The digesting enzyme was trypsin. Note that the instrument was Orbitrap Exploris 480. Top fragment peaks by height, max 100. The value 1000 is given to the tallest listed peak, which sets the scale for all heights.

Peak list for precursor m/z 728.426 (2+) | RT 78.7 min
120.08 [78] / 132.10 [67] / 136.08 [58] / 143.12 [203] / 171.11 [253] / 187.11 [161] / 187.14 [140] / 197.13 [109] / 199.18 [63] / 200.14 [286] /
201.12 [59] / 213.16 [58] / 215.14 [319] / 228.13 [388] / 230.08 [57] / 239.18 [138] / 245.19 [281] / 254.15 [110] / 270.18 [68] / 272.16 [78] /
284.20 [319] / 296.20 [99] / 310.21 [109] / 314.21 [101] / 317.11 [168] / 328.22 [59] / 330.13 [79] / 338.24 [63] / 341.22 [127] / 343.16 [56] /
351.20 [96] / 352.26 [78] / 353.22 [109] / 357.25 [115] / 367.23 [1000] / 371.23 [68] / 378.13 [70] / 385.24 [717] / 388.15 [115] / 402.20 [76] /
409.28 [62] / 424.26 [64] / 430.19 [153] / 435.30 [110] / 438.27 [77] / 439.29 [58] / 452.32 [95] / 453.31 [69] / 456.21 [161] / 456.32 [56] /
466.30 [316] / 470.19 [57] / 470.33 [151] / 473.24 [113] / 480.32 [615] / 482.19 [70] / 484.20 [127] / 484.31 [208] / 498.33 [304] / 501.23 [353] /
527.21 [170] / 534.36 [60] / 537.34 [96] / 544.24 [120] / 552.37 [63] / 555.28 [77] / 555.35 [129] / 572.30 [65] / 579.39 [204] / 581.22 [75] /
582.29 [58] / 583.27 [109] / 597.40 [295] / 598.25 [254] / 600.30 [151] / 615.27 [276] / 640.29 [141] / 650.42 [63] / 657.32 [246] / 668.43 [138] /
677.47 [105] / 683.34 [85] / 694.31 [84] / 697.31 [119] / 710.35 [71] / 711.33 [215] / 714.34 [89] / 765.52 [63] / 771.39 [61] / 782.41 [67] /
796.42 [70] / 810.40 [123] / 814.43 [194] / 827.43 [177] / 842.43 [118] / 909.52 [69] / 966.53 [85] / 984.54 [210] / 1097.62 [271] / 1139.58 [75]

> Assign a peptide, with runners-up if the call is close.
GLITLVASDNLNLL
How sure: very high

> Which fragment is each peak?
[(132.10, "y1"), (245.19, "y2"), (171.11, "b2"), (284.20, "b3"), (385.24, "b4"), (498.33, "b5"), (597.40, "b6"), (668.43, "b7"), (984.54, "b10"), (1097.62, "b11"), (341.22, "y3-H2O"), (771.39, "y7-NH3"), (842.43, "y8-NH3"), (367.23, "b4-H2O"), (480.32, "b5-H2O"), (579.39, "b6-H2O"), (650.42, "b7-H2O"), (966.53, "b10-H2O"), (143.12, "a2"), (357.25, "a4"), (470.33, "a5"), (296.20, "TLV-H2O internal"), (310.21, "LIT-H2O internal"), (314.21, "TLV internal"), (317.11, "SDN internal"), (328.22, "LIT internal"), (343.16, "DNL internal"), (371.23, "LVAS internal"), (388.15, "ASDN internal"), (430.19, "SDNL internal")]

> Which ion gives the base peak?
The ion b4-H2O accounts for m/z 367.23: the first 4 residues (GLIT), charge 1+ after loss of water.

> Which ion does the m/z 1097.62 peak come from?
m/z 1097.62 is identified as b11, representing the first 11 residues (GLITLVASDNL), charge 1+.

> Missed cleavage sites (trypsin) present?
No.

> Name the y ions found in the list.
y1 and y2.